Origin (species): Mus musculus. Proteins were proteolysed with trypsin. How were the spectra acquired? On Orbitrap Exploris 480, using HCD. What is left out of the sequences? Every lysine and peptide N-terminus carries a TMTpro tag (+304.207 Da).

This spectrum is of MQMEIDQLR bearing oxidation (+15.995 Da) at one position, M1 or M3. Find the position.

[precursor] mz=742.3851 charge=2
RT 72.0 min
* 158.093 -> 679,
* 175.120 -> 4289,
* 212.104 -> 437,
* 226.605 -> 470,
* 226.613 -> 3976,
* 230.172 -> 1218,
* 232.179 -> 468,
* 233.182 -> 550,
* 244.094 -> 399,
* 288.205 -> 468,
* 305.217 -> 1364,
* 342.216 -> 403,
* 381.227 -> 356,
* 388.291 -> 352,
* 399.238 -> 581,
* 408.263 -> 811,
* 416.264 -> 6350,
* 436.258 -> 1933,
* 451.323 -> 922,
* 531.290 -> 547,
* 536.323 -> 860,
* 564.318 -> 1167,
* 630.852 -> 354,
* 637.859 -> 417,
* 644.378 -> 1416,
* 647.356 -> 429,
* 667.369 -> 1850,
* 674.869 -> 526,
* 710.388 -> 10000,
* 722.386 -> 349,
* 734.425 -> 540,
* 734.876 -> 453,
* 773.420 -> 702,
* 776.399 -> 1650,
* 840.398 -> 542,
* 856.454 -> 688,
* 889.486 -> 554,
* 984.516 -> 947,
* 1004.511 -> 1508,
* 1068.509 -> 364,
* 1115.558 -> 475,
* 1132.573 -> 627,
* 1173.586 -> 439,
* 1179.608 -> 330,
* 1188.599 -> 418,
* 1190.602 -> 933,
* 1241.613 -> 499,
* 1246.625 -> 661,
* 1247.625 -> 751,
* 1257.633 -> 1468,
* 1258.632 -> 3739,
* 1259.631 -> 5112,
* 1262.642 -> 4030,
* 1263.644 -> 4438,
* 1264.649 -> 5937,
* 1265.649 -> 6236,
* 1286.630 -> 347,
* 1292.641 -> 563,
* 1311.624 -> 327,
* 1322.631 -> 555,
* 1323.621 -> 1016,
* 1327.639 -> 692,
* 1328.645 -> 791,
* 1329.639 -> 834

The modification is assigned to M3: MQM[Oxidation]EIDQLR. Localization to M3 is in line with b1 at 436.258 and b2 at 564.318; localization to M1 is not.

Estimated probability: 99%
Marked peaks: y1-NH3 = 158.093, y1 = 175.120, y2 = 288.205, cleaved tag = 305.217, y3-NH3 = 399.238, a1 = 408.263, y3 = 416.264, b1 = 436.258, y4 = 531.290, a2 = 536.323, b2 = 564.318, y5 = 644.378, b3-CH4SO = 647.356, p-CH4SO^2 = 710.388, y6 = 773.420, b4-CH4SO = 776.399, b4 = 840.398, y7-CH4SO = 856.454, b5-CH4SO = 889.486, y8-CH4SO = 984.516, b6-CH4SO = 1004.511, b6 = 1068.509, b7-CH4SO = 1132.573